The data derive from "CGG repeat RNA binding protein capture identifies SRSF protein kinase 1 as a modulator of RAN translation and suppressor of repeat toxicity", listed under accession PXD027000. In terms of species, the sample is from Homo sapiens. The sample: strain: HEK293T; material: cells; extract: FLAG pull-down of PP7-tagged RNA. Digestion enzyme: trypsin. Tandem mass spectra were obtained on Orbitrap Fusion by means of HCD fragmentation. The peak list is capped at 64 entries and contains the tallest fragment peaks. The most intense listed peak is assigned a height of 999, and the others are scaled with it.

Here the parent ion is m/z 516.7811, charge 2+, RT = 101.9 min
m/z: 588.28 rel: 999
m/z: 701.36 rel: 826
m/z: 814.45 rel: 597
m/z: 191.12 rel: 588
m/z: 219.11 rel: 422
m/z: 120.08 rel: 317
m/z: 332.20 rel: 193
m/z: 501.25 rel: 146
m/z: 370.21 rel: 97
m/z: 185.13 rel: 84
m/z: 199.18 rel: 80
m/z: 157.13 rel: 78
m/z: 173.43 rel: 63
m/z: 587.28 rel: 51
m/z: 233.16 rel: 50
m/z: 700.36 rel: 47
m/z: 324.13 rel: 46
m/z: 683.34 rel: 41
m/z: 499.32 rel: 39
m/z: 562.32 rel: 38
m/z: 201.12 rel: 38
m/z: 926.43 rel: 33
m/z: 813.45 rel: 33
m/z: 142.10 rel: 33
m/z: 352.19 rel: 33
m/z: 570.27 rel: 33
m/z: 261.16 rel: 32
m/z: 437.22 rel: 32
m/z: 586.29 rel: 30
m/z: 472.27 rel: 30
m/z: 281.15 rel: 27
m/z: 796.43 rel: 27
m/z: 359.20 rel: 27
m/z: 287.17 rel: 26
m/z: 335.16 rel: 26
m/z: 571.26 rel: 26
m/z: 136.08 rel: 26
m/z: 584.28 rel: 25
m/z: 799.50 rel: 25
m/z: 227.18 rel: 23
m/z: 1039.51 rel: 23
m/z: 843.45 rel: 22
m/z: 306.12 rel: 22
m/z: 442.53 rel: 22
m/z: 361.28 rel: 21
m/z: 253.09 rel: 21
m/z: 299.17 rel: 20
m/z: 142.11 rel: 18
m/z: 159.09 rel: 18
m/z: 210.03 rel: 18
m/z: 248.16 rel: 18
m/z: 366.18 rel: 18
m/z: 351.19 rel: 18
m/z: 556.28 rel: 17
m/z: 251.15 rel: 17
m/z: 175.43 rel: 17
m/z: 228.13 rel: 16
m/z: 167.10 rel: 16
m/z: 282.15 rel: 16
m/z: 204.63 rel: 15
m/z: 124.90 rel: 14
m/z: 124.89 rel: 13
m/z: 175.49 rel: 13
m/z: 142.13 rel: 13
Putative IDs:
1. AFLLSMANR(+10) (confidence 0.99)
Formula: C39[13C]6H75N9[15N]4O12S
Monoisotopic mass: 1031.5462 Da
Explained intensity: 79%
Measured neutral mass: 1031.548 Da
Order not shown by the fragments: A1-F2
Fragment assignments: 588.28 y5+; 701.36 y6+; 814.45 y7+; 191.12 a2+; 219.11 b2+; 120.08 immonium F; 332.20 b3+; 501.25 y4+; 370.21 y3+; 185.13 y1+; 199.18 internal-LL-CO; 233.16 internal-FL-CO; 201.12 internal-LS; 570.27 y5-H2O+; 261.16 internal-FL; 796.43 y7-H2O+; 227.18 internal-LL; 299.17 y2+; 282.15 y2-NH3+